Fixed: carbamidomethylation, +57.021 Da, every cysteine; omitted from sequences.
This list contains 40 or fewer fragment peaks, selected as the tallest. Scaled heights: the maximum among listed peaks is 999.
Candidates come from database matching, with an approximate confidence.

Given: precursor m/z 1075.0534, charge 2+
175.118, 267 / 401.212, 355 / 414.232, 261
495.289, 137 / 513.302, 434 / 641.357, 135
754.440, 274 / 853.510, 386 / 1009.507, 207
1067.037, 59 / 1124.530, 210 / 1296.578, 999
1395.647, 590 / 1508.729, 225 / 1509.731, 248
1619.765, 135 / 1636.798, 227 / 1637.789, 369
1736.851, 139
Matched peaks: 175.118 is y1 | 401.212 is y3 | 1009.507 is y8 | 1124.530 is y9 | 1296.578 is y11 | 1395.647 is y12 | 1508.729 is y13 | 1636.798 is y14 | 414.232 is b4 | 513.302 is b5 | 641.357 is b6 | 754.440 is b7 | 853.510 is b8 | 1619.765 is y14-17 | 495.289 is b5-18 | 1509.731 is y13 isotope | 1637.789 is y14 isotope
Top hit: IGDKVQLVGDDFFVTNPER (low); IGDKVQIVGDDFFVTNPER (low)
Neutral mass: 2148.092 Da

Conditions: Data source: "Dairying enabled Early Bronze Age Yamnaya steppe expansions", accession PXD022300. Sample details: organism: Homo sapiens; material: dental calculus (ancient). The peptides come from proteins digested with trypsin. The mass spectrometer used for acquisition was Q Exactive HF.